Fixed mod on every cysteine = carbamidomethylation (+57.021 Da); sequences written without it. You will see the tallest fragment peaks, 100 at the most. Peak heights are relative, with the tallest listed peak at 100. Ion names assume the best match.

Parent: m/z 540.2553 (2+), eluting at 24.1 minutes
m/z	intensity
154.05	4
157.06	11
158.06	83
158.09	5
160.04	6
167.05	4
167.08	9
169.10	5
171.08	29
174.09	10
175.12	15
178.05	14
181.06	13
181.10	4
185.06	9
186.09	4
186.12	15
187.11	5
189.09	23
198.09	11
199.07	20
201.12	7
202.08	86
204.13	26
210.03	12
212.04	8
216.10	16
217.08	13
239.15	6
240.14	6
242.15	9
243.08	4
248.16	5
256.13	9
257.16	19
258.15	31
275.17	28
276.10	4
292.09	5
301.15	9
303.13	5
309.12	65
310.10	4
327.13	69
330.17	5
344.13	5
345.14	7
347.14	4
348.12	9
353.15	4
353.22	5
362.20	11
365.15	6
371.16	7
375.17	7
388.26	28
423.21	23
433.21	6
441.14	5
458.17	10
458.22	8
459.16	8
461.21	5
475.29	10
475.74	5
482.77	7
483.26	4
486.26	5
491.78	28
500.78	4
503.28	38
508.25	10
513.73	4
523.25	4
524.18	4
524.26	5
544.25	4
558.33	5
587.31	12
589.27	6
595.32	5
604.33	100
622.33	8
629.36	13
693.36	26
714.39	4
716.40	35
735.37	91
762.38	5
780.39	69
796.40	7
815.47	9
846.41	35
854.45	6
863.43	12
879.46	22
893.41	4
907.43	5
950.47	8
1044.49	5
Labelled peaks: [(189.09, "a2+"), (199.07, "b2-H2O+"), (217.08, "b2+"), (257.16, "y2-H2O+"), (258.15, "y2-NH3+"), (275.17, "y2+"), (327.13, "b3-H2O+"), (330.17, "int. TDI"), (345.14, "b3+"), (347.14, "int. SQM"), (348.12, "int. MTD"), (388.26, "y3+"), (423.21, "y7-H2O++"), (458.17, "b4-H2O+"), (458.22, "int. TDIQ"), (459.16, "b4-NH3+"), (461.21, "int. MTDI"), (475.74, "y8++"), (486.26, "y4-NH3+"), (503.28, "y4+"), (587.31, "y5-NH3+"), (604.33, "y5+"), (735.37, "y6+"), (846.41, "y7-NH3+"), (863.43, "y7+"), (950.47, "y8+")]
Peptide: ESQMTDIQK
ID confidence: 99%
Other candidates: none in contention
Elemental formula: C43H74N12O18S
Mass error: -0.4 ppm
Matched intensity: 40%
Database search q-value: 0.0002
Protein match: Thylakoid membrane protein (CHLRE_16g665250v5, A8JF87)
Species: Chlamydomonas reinhardtii
Order not fixed by the main ion series: Q8-K9

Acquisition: This one is from Chlamydomonas reinhardtii. Proteolysis was carried out with trypsin. Acquisition was done on Orbitrap Exploris 480.